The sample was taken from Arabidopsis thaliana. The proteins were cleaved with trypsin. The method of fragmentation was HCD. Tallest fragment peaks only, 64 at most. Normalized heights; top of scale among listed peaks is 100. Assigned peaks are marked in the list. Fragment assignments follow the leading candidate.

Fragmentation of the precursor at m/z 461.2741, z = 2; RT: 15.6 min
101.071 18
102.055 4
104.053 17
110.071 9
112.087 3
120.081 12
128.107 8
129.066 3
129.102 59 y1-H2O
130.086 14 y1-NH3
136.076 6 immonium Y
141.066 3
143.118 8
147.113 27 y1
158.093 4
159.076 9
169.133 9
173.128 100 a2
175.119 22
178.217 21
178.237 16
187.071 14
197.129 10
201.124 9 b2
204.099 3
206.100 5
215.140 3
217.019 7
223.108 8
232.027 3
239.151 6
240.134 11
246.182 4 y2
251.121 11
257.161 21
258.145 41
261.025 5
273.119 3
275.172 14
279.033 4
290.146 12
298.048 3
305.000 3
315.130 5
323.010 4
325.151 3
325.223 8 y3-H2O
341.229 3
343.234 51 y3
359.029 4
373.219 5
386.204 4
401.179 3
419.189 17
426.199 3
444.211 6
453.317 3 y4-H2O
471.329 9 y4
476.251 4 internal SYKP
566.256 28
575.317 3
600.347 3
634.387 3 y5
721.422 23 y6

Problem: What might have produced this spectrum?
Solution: SISYKPVK (99%)

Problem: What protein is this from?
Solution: Small ribosomal subunit protein uS19u (RPS15A, Q08112), residues 127 to 134 (shared; other genes: 13).

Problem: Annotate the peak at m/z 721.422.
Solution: m/z 721.422 is identified as y6, representing the last 6 residues (SYKPVK), charge 1+.

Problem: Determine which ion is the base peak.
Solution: The ion a2 gives the peak at m/z 173.128; it corresponds to the first 2 residues (SI), charge 1+, minus CO.

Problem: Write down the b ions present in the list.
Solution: b2.